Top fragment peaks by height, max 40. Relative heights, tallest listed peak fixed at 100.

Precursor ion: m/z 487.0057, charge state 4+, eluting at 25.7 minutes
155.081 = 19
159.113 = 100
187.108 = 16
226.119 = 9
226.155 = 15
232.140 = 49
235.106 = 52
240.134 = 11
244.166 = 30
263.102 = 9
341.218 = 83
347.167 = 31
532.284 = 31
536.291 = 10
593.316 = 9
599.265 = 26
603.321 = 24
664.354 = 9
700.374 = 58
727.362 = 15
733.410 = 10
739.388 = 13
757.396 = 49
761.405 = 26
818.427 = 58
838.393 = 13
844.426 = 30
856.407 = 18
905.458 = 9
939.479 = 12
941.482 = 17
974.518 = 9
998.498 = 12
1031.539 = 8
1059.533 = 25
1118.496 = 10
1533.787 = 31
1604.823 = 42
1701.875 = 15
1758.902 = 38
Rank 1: SVGPAGPRGPAGPSGPAGKDGR
Estimated confidence: 99%
Elemental formula: C81H133N29O27
Share of listed intensity explained: 60%
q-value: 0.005
Protein's organism: Homo sapiens
Peak labels: a2 (159.113) | y7 (700.374) | y8 (757.396) | y2 (232.140) | y18 (1604.823) | y20 (1758.902) | y5 (532.284) | y17 (1533.787) | y3 (347.167) | y9 (844.426) | b9-H2O (761.405) | y6 (603.321) | internal-GP (155.081) | y10 (941.482) | b2 (187.108) | y19 (1701.875) | b18-NH3++ (727.362) | y8-H2O (739.388) | y11 (998.498) | internal-PAGPRG (536.291) | b3-H2O (226.119)

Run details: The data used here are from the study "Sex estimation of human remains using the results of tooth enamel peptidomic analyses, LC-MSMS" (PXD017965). The biological source of the sample is Homo sapiens. Enamel etched with 1.5 M HCl (three 4-min or one 10-min incubation), dried, desalted on SDB-XC StageTips; nanoLC on 50 cm C18 column, Q Exactive Plus, data-dependent HCD MS/MS. Conditions of this sample: material: tooth enamel (archaeological remains). Which protease was used? None; the peptides were measured undigested.